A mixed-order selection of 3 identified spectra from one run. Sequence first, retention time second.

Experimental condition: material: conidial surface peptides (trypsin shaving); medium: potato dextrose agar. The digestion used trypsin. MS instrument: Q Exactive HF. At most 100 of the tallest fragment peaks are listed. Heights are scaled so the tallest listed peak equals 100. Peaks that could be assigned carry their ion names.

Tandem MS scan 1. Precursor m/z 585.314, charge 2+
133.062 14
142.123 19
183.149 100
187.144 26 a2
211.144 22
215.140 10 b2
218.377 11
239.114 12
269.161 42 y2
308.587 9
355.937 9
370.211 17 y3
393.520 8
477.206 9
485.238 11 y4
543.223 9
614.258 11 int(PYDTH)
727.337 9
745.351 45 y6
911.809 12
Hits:
  ITPIPYDTHI 99%
tR = 49.7 min

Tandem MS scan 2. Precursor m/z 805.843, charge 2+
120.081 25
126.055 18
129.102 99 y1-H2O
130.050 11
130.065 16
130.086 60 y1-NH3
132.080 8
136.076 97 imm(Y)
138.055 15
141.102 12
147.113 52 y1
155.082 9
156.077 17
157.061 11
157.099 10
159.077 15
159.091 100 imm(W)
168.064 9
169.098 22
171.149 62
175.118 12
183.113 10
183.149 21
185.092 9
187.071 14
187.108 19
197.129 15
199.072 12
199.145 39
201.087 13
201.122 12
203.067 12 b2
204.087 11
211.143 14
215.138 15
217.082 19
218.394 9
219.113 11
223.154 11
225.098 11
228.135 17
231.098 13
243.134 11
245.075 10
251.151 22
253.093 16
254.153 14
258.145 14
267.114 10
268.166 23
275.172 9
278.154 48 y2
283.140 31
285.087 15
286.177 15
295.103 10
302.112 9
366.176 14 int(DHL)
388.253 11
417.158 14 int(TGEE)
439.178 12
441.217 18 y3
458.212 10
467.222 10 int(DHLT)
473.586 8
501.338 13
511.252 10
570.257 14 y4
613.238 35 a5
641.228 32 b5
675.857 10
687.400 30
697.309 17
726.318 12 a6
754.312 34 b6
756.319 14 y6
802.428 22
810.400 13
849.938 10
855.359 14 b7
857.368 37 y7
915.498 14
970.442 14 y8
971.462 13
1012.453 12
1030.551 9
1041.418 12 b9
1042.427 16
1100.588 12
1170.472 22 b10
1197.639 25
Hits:
  SDWDHLTGEEYMK 99%
tR = 46.2 min

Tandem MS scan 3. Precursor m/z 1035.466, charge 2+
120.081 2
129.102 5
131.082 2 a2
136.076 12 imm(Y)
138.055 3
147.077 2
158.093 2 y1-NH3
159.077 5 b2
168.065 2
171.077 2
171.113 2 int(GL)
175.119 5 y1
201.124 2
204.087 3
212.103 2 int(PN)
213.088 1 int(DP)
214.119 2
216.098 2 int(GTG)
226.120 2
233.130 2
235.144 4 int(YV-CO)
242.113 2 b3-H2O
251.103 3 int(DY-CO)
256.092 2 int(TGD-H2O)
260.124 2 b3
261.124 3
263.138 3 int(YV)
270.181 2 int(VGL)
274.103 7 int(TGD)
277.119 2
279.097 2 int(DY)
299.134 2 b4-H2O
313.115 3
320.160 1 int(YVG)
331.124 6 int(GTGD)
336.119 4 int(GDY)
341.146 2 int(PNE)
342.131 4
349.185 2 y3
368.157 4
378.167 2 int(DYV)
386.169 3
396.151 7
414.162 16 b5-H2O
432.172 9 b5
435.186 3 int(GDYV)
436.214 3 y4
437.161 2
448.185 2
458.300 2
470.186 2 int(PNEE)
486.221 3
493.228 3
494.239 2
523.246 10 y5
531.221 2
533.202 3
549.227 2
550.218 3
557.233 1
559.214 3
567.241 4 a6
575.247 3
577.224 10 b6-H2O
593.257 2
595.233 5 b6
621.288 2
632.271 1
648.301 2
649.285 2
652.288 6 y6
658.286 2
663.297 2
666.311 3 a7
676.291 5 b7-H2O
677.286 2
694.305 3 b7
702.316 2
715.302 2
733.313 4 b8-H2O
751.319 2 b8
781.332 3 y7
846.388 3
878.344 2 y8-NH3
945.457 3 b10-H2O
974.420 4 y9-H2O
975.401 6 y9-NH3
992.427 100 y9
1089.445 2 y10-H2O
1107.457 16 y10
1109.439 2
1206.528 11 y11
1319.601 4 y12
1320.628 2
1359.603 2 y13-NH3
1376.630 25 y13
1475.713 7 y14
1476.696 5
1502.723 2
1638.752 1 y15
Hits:
  TGTGDYVGLVDPNEESSSSR 99%
tR = 44.7 min